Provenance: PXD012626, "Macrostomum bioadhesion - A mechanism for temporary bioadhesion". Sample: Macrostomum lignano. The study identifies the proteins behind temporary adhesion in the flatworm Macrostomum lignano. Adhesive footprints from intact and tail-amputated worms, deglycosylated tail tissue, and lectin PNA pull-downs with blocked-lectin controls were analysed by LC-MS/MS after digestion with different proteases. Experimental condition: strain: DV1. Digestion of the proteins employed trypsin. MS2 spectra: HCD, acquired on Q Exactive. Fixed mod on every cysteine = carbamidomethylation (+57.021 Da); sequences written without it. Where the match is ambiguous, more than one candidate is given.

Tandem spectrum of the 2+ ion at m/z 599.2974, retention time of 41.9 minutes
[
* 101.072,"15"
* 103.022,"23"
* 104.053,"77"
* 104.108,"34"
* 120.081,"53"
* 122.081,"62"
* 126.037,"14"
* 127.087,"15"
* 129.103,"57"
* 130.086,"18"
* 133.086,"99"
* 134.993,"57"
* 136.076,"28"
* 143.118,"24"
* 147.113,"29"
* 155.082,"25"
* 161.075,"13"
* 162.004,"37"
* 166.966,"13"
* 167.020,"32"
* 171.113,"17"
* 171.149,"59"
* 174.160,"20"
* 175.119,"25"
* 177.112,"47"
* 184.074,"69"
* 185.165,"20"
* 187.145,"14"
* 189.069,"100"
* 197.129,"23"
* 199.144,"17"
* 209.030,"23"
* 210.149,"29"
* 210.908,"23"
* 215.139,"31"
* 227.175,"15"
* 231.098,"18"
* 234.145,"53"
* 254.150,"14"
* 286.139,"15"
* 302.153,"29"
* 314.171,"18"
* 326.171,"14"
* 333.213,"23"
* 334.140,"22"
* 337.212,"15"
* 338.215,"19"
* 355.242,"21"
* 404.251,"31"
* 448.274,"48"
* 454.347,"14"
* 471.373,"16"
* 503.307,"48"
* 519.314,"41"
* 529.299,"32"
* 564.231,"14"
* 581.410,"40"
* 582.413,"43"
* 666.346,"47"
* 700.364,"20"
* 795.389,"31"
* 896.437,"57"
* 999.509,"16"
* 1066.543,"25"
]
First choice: MGLTEFDAVSK [0.99]
Theoretical neutral mass: 1196.5747 Da | Precursor error: +4.6 ppm | Share of listed intensity explained: 33% | Bonds covered: 9 of 10 | Measured neutral mass: 1196.580 Da
Fragment assignments: 147.113 y1, 234.145 y2, 333.213 y3, 404.251 y4, 666.346 y6, 795.389 y7, 896.437 y8, 1066.543 y10, 189.069 b2, 302.153 b3, 129.103 y1-H2O, 130.086 y1-NH3, 161.075 a2, 286.139 internal-DAV, 334.140 internal-FDA, 104.053 imm. M, 120.081 imm. F